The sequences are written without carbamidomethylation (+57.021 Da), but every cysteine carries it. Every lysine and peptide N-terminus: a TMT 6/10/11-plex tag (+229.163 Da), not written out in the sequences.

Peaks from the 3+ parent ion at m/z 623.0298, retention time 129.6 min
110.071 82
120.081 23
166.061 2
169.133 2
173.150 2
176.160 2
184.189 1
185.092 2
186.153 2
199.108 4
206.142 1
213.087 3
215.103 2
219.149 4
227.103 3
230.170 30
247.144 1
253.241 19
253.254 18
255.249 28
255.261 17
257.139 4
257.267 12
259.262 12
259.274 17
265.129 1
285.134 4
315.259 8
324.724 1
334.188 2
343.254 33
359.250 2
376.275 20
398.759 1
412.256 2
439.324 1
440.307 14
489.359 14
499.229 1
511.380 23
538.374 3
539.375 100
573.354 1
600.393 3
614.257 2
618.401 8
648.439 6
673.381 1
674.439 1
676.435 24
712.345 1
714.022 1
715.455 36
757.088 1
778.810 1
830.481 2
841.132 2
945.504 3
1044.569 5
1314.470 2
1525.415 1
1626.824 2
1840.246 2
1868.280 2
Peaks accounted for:
mz,ion
376.28,y1
489.36,y2
618.40,y3
715.46,y4
830.48,y5
945.50,y6
1044.57,y7
343.25,b1
440.31,b2
539.38,b3
676.44,b4
412.26,b5^2
359.25,y1-17
600.39,y3-18
315.26,a1
511.38,a3
648.44,a4
185.09,internal-DP-28
199.11,internal-PE-28
213.09,internal-DP
215.10,internal-VD
219.15,internal-FV-28
227.10,internal-PE
247.14,internal-FV
257.14,internal-HF-28
285.13,internal-HF
334.19,internal-PVH
499.23,internal-HFVD
110.07,immonium H
120.08,immonium F
230.17,intact tag
Assignment: LPVHFVDDPELK, high, 99%
PTMs: only the fixed ones | Formula: C82[13C]8H141N17[15N]2O23 | Monoisotopic mass: 1866.0657 Da | Precursor error: +1.0 ppm | Share of listed intensity explained: 74% | Backbone bonds with an ion: 11 of 11 | Precursor neutral mass: 1866.068 Da | Residues the ladder does not order: none

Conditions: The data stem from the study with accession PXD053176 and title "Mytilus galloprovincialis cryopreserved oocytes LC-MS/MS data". The sample derives from Mytilus galloprovincialis. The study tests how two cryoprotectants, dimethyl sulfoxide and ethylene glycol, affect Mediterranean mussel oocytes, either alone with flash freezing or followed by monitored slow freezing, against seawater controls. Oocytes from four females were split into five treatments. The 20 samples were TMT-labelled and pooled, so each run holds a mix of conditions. The sample: material: oocytes; multiplexed conditions: seawater control, DMSO 1.5 M, ethylene glycol 1.5 M, each cryoprotectant with flash freezing or monitored slow freezing; fraction: 4. The protein sample was treated with trypsin for digestion. The mass spectrometer was LTQ Orbitrap Elite.